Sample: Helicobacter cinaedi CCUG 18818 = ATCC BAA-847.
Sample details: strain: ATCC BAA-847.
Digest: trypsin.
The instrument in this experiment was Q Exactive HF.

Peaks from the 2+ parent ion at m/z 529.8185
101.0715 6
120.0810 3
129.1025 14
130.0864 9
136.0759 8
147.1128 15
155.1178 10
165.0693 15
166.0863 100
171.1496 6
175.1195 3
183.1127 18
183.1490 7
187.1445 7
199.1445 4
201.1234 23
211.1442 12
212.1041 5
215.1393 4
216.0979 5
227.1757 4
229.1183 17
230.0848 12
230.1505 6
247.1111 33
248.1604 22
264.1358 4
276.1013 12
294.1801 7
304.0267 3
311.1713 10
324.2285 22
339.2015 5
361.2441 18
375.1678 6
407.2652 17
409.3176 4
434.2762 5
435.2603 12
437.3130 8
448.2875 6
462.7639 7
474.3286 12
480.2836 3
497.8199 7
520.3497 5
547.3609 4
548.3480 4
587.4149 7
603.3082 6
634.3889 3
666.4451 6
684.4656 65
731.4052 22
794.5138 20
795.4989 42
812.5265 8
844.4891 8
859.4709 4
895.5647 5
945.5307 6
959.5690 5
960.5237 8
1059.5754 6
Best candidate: VM(+15.99)QPLLLTK
Est. probability: 99%
Mods: oxidation on M2 | Molecular formula: C48H87N11O13S | Error: +1.8 ppm | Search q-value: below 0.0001 | Taxon: Helicobacter cinaedi | Observed mass: 1057.622 Da | Order not shown by the fragments: none
Peak labels: Q immonium (101.0715), y1-H2O (129.1025), y1-NH3 (130.0864), y1 (147.1128), b2-CH4SO (183.1127), y2-H2O (230.1505), b2 (247.1111), y2 (248.1604), b3-CH4SO (311.1713), PLL internal (324.2285), QPL internal (339.2015), y3 (361.2441), b3 (375.1678), PLLL internal (437.3130), y8-CH4SO(2+) (448.2875), y4 (474.3286), y8(2+) (480.2836), p-CH4SO(2+) (497.8199), y5 (587.4149), b6-CH4SO (634.3889), y6 (684.4656), y7-H2O (794.5138), y7-NH3 (795.4989), y7 (812.5265), y8-CH4SO (895.5647)
Apparently also in the isolation window: VEVVTNTLGEEIRK (3+), giving b2 (229.1183), y6 (731.4052), y7 (844.4891), y8 (945.5307), y9 (1059.5754)